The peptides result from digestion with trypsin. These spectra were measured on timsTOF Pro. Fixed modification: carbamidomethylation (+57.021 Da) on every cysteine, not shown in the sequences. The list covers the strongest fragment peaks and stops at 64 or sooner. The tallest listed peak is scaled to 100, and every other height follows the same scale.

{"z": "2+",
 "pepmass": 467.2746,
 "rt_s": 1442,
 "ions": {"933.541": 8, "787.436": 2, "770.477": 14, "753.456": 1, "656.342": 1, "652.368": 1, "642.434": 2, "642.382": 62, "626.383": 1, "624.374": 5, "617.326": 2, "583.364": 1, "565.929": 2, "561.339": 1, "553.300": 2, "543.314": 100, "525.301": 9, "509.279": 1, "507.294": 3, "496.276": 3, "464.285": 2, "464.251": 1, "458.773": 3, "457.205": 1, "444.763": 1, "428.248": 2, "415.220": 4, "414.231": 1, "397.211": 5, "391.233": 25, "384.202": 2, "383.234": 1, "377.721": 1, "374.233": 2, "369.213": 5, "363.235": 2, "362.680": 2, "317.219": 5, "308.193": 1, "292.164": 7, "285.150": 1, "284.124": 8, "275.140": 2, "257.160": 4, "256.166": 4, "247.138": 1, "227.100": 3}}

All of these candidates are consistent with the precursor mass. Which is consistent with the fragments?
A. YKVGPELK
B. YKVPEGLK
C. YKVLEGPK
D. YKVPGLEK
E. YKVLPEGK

YKVPEGLK, labeled B.

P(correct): 99%
Labelled peaks:
y3: 317.219
y5: 543.314
y6: 642.382
y7: 770.477
b2: 292.164
b3: 391.233
b5: 617.326
b7: 787.436
y4-H2O: 428.248
y5-H2O: 525.301
y6-H2O: 624.374
y7-NH3: 753.456
b2-NH3: 275.140
b6-H2O: 656.342
a3: 363.235
precursor: 933.541
internal PEG: 284.124
internal PEGL: 397.211